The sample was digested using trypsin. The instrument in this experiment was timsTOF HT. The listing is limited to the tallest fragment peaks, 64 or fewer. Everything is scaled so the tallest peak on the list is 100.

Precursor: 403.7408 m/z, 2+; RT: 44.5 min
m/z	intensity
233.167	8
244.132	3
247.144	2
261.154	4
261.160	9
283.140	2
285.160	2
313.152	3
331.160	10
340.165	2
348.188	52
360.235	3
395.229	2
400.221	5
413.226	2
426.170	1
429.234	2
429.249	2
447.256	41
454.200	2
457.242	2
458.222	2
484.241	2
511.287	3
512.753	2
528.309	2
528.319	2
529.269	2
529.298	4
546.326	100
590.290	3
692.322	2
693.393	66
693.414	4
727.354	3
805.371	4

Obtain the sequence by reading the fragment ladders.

The precursor appears at m/z 403.7408 with charge 2+; its neutral mass is 805.467 Da.

The y ladder begins at 19.018 (water plus a proton) and is read from the C-terminus:
y2 261.154: +242.136 = perhaps E + L/I, or K + N (order unknown)
y3 348.188: +87.034 = S
y4 447.256: +99.068 = V
y6 693.393: +246.137 = perhaps F + V (order unknown)
Taking the last y ion from MH+ leaves 113.08 = L/I

b ions read from the N-terminal end; the starting point is a proton (1.007):
b2 261.160: +260.153 = perhaps F + L/I (order unknown)
b3 360.235: +99.075 = V
b 546.326: +186.091 = perhaps W, or S + V (order unknown)
End of the b ladder to MH+ - H2O: 242.14 = perhaps E + L/I, or K + N (order unknown)

b 261.160 plus y 693.393 differs from the neutral mass plus two protons by 147.07 = F

What the steps support is LFVVS<242.136>; they leave the rest open. Each L may be isoleucine.

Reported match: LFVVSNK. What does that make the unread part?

242.136 = NK (calculated 242.138)
Calculated mass 805.470 Da; observed 805.467 Da.

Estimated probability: 0.99
Peak assignments: [(261.154, "y2 +NK"), (348.188, "y3 +S"), (447.256, "y4 +V"), (693.393, "y6 +FV"), (261.160, "b2 +LF"), (360.235, "b3 +V"), (546.326, "b5 +VS"), (244.132, "y2-NH3"), (331.160, "y3-NH3"), (429.249, "y4-H2O"), (529.298, "y5-NH3"), (528.319, "b5-H2O"), (233.167, "a2"), (395.229, "prec-NH3^2"), (247.144, "internal FV"), (400.221, "internal VVSN")]